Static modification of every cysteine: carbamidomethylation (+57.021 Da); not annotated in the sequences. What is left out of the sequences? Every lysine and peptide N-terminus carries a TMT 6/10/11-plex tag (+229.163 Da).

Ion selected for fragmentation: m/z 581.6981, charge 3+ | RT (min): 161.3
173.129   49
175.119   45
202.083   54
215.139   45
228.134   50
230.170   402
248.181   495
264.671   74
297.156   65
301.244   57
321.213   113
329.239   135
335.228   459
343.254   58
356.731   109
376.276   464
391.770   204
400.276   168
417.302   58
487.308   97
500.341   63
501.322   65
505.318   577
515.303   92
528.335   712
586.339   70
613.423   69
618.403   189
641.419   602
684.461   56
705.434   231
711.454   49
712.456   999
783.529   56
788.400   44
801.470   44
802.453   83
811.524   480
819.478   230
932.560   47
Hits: {"VAQLAVINSLEK": "99%"}
Matched intensity: 74%
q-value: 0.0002
From protein: Neurofibromin (NF1, P21359)
Precursor neutral mass: 1742.072 Da
Stretches of unproven order: none
Peak assignments: 202.083 [internal-NS], 228.134 [internal-IN], 230.170 [tag ion], 301.244 [a1], 329.239 [b1], 376.276 [y1], 400.276 [b2], 487.308 [y2-H2O], 500.341 [a3], 505.318 [y2], 528.335 [b3], 613.423 [a4], 618.403 [y3], 641.419 [b4], 684.461 [a5], 705.434 [y4], 712.456 [b5], 783.529 [a6], 801.470 [y5-H2O], 802.453 [y5-NH3], 811.524 [b6], 819.478 [y5], 932.560 [y6]

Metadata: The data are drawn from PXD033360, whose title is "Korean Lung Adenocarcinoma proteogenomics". The sample was taken from Homo sapiens. Sample conditions: material: lung tissue; clinical group: never-smoker lung adenocarcinoma without EGFR or ALK alteration; extract: tryptic peptides, high-pH reversed-phase fraction, global proteome; fraction: 19. The peptides come from proteins digested with trypsin. For these measurements the instrument was Q Exactive and fragmentation was done by HCD.